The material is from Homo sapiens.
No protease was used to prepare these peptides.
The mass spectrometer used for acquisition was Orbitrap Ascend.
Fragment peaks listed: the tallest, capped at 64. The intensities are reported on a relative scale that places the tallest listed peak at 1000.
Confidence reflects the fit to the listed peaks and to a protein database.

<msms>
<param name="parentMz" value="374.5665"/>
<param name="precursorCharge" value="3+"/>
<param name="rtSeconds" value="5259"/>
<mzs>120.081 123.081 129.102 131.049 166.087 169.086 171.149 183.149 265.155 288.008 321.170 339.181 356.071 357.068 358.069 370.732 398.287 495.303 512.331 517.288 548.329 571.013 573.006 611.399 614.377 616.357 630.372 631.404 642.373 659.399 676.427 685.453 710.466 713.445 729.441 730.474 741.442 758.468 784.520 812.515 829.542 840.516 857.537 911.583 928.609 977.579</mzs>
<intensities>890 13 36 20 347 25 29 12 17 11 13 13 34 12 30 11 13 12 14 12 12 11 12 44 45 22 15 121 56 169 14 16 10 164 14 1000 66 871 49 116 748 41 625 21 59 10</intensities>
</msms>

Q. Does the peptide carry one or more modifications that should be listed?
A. The answer is no.

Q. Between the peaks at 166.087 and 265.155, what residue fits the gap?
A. The gap amounts to 99.068; the matching residue is valine (V) at residue mass 99.068.

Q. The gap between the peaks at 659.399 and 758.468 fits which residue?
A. The gap is 99.069, which matches valine (V), residue mass 99.068.

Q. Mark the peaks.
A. 166.09 (y1 +F), 265.16 (y2 +V), 398.29 (b3 +KIR), 512.33 (b4 +N), 659.40 (b5 +F), 758.47 (b6 +V), 857.54 (b7 +V), 495.30 (b4-NH3), 642.37 (b5-NH3), 741.44 (b6-NH3), 370.73 (b6-H2O^2), 840.52 (b7-NH3), 631.40 (a5), 730.47 (a6), 829.54 (a7), 517.29 (int RNFV), 120.08 (imm F)

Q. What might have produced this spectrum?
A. {"KIRNFVVVF": "99%"}

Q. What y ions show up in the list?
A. y1 and y2.

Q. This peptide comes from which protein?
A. Interferon-induced helicase C domain-containing protein 1 (IFIH1, Q9BYX4), residues 983 to 991.

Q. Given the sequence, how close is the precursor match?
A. By calculation the m/z is 374.5658, which means an error of +1.8 ppm.

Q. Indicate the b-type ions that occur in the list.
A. b3, b4, b5, b6 and b7.